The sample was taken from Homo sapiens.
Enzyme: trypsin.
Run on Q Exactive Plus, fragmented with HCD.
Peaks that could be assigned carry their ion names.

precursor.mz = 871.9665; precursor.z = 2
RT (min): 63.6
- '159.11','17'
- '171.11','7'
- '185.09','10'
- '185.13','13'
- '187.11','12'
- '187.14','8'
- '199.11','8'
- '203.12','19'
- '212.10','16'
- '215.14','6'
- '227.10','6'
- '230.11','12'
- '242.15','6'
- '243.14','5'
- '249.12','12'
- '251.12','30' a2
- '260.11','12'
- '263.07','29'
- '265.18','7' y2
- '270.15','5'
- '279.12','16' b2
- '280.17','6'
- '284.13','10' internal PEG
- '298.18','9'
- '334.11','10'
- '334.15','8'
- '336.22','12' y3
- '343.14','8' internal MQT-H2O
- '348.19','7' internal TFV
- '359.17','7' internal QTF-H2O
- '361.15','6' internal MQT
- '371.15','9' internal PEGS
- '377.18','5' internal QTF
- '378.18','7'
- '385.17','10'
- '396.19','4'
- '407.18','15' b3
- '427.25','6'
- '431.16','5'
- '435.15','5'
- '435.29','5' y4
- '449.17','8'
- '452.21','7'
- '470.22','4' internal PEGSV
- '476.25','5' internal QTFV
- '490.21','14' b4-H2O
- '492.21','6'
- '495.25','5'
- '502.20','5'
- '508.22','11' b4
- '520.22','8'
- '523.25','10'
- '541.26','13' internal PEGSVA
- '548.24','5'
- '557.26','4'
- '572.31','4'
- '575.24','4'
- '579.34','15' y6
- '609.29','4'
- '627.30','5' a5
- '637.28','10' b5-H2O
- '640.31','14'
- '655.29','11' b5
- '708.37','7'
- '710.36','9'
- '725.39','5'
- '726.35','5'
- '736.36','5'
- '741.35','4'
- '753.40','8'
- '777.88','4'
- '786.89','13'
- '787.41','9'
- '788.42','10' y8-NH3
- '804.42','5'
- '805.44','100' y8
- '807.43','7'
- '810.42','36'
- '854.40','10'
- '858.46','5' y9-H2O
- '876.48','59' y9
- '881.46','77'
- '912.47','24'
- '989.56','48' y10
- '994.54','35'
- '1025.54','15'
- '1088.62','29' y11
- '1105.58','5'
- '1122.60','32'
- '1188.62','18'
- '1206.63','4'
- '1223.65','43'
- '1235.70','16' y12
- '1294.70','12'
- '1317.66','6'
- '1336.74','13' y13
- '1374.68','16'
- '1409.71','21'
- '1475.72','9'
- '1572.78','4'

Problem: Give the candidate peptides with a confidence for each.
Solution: FMQTFVLAPEGSVANK[Label:2H(4)]
ID confidence: probable, 90%

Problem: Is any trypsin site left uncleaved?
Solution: The peptide contains none.

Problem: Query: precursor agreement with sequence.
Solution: Against the calculated m/z of 871.9578, the error is +9.9 ppm.